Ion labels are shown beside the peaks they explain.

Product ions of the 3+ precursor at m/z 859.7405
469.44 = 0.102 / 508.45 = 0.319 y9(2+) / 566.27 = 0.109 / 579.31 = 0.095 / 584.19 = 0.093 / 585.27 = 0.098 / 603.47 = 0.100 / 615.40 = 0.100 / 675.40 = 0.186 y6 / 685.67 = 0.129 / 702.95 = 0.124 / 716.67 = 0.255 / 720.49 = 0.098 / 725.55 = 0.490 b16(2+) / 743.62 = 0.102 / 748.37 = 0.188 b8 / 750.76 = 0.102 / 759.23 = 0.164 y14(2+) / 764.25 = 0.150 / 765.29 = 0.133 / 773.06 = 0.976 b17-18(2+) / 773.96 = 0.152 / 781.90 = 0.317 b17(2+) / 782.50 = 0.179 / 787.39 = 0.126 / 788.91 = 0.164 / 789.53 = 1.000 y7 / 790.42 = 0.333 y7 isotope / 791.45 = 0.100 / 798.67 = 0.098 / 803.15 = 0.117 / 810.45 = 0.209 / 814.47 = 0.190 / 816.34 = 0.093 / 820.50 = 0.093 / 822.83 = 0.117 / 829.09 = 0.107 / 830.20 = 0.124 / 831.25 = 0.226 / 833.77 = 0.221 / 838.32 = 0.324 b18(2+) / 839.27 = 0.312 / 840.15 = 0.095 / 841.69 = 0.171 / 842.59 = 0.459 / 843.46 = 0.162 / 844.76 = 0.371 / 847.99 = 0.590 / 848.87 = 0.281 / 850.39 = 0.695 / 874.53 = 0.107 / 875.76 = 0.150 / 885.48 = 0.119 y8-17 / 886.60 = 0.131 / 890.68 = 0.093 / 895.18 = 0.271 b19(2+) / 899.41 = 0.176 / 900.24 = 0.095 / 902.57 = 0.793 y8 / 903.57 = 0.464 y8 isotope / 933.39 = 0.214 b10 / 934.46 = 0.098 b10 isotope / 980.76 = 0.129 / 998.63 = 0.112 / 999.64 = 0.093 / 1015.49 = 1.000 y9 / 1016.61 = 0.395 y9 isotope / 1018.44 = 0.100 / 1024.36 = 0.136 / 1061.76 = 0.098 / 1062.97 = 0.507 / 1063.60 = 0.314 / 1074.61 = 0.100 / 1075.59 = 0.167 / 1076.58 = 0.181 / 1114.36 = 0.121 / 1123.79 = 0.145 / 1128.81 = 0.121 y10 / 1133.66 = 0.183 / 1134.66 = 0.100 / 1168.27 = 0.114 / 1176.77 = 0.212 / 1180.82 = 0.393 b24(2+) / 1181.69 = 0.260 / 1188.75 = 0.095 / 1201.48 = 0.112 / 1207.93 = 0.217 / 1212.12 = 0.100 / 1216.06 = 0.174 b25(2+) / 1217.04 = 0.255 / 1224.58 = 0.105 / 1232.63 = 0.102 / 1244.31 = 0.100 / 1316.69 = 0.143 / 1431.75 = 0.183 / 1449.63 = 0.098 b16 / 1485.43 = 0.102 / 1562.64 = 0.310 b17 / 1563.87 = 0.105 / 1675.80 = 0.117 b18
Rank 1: GNGGTDVFNAGAGDDTIIINDDNLAK [fairly confident]
Elemental formula: C107H169N31O43
Calculated monoisotopic mass: 2576.1991 Da
Explained intensity: 41%
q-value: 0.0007
Neutral mass: 2576.200 Da
Order not shown by the fragments: G1-F8, N9-A10, G11-A12, G13-T16, D21-L24

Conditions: The study covers Bathymodiolus thermophilus and Bathymodiolus azoricus. The proteins underwent trypsin digestion. Fragments were measured at unit resolution, so match them within 0.5 m/z.